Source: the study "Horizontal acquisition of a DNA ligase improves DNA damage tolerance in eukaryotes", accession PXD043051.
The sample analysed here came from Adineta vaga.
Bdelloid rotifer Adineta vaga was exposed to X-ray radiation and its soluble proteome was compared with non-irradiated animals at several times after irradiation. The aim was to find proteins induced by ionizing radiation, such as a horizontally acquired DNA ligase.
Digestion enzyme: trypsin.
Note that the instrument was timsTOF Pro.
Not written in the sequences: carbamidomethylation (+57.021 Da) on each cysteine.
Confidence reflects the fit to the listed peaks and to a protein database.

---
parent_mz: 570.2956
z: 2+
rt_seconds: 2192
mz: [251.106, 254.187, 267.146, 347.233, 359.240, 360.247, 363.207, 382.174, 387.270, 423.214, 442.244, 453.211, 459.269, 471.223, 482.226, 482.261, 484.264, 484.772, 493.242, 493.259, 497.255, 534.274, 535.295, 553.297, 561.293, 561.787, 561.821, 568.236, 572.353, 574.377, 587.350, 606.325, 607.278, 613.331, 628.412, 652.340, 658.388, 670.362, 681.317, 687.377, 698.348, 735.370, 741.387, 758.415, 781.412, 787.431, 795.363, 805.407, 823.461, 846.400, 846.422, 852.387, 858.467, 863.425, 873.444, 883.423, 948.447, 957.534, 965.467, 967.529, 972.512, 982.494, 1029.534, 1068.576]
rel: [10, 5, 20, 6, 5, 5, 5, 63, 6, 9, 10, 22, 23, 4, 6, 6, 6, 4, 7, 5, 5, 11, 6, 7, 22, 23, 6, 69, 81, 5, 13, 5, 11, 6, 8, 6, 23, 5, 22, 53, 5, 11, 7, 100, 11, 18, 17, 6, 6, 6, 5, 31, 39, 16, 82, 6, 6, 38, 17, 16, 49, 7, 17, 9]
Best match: not identified
Observed mass: 1138.577 Da